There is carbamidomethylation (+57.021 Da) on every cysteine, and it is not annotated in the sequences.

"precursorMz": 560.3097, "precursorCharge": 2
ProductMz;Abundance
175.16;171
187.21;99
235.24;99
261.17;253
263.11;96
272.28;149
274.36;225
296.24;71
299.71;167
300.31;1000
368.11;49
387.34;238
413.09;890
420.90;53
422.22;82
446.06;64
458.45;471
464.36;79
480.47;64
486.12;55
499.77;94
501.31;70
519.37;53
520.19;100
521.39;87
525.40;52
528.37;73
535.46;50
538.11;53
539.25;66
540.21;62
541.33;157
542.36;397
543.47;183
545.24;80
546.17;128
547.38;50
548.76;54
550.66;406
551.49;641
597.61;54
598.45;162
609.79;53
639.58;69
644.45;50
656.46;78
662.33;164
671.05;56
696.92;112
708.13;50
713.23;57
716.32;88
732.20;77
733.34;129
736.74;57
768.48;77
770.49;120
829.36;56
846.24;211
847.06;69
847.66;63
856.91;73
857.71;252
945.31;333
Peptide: DFSNVVALVR [confident, 99%]
Mods: none
Calculated mass: 1118.6084 Da
Precursor error: -3.2 ppm
Share of listed intensity explained: 39%
Backbone bonds with an ion: 7 of 9
Order not shown by the fragments: D1-F2
Identified fragments:
| m/z | ion |
|---|---|
| 175.16 | y1 |
| 274.36 | y2 |
| 387.34 | y3 |
| 458.45 | y4 |
| 656.46 | y6 |
| 770.49 | y7 |
| 857.71 | y8 |
| 263.11 | b2 |
| 464.36 | b4 |
| 662.33 | b6 |
| 733.34 | b7 |
| 846.24 | b8 |
| 945.31 | b9 |
| 446.06 | b4-18 |
| 545.24 | b5-18 |
| 546.17 | b5-17 |
| 644.45 | b6-18 |
| 716.32 | b7-17 |
| 829.36 | b8-17 |
| 235.24 | a2 |
| 551.49 | parent-18^2+ |
| 847.06 | b8 isotope |

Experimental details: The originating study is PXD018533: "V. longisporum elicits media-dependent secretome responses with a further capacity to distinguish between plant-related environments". Sample organism: Verticillium longisporum. Conditions of this sample: strain: Vl43; material: culture supernatant (exoproteome); medium: simulated xylem medium; time: 4 days in test medium after 4 days pre-culture. Enzymatic digestion was performed using trypsin. MS2 spectra: CID, acquired on LTQ Orbitrap Velos. Low-resolution MS/MS; allow 0.5 m/z on fragment masses.